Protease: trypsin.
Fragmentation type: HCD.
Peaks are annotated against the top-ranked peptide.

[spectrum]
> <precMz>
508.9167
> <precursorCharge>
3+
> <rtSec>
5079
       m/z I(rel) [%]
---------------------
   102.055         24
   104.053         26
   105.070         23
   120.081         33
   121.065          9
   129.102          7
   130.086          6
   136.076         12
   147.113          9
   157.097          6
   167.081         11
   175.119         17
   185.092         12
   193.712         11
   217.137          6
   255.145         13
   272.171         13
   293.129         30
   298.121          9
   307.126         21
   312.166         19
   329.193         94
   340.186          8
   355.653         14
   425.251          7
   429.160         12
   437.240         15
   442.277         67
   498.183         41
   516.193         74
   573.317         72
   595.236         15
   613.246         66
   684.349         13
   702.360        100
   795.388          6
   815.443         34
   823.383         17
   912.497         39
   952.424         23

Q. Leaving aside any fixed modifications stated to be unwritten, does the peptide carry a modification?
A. The answer is no.

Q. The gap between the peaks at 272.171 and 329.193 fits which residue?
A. The spacing of 57.022 matches glycine (G), whose residue mass is 57.021.

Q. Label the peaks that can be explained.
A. {"y6": 702.360, "y3": 329.193, "b5": 516.193, "y5": 573.317, "y4": 442.277, "b6": 613.246, "b5-H2O": 498.183, "y8": 912.497, "y7": 815.443, "imm M": 104.053, "imm E": 102.055, "b9": 952.424, "y3-NH3": 312.166, "y1": 175.119, "b8": 823.383, "internal-PPLE": 437.240, "b6-H2O": 595.236, "y2-NH3": 255.145, "y2": 272.171, "y6-H2O": 684.349, "b2": 185.092, "b4": 429.160, "b2-H2O": 167.081, "internal-PLE": 340.186, "y4-NH3": 425.251, "a8": 795.388, "a2": 157.097}

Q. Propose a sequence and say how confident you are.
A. PSEDSPPLEMLGPR - 99%

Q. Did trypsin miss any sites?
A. None present.

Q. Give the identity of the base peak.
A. It is y6 at m/z 702.360: the last 6 residues (EMLGPR), charge 1+.